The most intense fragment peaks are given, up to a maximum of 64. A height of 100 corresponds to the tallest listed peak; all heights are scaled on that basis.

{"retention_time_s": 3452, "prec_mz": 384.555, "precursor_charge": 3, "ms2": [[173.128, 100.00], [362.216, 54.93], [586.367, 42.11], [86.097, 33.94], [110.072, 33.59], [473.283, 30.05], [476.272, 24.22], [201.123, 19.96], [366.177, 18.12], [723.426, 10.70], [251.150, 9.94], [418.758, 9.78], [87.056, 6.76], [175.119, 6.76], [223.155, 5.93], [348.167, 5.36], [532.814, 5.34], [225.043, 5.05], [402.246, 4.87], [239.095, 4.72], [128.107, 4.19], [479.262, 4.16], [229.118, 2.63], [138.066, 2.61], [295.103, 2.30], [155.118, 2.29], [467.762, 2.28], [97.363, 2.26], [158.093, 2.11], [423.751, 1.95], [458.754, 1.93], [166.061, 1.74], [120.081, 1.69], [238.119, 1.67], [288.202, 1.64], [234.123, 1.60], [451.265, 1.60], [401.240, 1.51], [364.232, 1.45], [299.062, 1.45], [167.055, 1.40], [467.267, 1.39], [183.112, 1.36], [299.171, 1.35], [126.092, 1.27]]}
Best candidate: SLDLHLANLR - very high, 99%
Calculated mass: 1150.6459 Da
Intensity explained: 90%
Cleavages seen: 9 of 9
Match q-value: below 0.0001
Protein match: Uncharacterized protein (Pden_2758, A1B5P8)
Observed mass: 1150.643 Da
Residues the ladder does not order: none
Assigned peaks:
L/I immonium 86.097
N immonium 87.056
H immonium 110.072
y1-NH3 158.093
a2 173.128
y1 175.119
b2-H2O 183.112
b2 201.123
int LH-CO 223.155
int LD 229.118
int LH 251.150
y2 288.202
int LAN 299.171
y6 2+ 362.216
int LHL 364.232
int DLH 366.177
y3 402.246
y7 2+ 418.758
y8-H2O 2+ 467.267
y8-NH3 2+ 467.762
y4 473.283
y8 2+ 476.272
int LDLH 479.262
y9 2+ 532.814
y5 586.367
y6 723.426

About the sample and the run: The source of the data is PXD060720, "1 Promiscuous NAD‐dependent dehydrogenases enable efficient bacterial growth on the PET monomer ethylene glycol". The analysed material came from Paracoccus denitrificans SD1. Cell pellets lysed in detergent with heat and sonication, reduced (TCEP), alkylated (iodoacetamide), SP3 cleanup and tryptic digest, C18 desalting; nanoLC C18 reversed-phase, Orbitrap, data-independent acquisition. Experimental condition: material: cells. Proteins were digested with trypsin. The mass spectrometer used was Orbitrap Exploris 480, with HCD as the fragmentation method.